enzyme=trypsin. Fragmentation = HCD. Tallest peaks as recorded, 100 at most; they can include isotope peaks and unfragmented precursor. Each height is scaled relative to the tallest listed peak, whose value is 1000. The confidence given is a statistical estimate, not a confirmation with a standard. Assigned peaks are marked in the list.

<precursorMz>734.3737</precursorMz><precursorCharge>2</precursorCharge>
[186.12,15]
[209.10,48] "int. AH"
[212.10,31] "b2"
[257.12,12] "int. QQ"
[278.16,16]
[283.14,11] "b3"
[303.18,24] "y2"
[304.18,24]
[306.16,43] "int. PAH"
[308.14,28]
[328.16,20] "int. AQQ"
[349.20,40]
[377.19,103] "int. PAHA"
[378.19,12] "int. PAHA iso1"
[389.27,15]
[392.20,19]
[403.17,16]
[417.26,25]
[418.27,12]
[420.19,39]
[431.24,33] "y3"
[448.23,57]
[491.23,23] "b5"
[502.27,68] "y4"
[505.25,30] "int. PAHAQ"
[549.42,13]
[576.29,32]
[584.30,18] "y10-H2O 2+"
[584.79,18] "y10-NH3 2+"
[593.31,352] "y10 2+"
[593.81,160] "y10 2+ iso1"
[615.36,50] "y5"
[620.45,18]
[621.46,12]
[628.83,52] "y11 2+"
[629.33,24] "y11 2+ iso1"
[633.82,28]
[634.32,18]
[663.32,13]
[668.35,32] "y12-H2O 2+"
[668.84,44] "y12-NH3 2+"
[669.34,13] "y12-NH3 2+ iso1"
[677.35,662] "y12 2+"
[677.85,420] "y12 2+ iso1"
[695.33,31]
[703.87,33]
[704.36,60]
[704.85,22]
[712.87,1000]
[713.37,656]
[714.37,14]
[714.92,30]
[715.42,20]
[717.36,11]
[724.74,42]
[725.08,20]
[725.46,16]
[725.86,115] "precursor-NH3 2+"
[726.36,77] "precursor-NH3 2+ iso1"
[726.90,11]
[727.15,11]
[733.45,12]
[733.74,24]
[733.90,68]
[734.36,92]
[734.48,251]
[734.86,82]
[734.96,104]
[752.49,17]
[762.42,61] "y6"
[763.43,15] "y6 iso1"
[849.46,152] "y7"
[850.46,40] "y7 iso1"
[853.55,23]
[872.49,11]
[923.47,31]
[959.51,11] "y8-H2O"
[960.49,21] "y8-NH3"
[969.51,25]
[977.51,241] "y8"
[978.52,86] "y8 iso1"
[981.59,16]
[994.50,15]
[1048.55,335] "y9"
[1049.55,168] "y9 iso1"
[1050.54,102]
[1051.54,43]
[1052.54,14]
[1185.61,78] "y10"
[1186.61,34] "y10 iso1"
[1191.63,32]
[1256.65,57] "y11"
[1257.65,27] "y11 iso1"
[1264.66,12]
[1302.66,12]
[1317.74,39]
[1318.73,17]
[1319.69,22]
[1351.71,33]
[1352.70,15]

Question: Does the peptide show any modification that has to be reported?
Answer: Yes. What should be reported: carbamylation on the N-terminus.

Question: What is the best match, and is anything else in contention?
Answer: [Carbamyl]-APAHAQSFLAQQR [secure]

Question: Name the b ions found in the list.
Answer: b2, b3 and b5.

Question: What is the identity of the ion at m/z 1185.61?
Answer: m/z: 1185.61 | Ion: y10 | Description: the last 10 residues (HAQSFLAQQR), charge 1+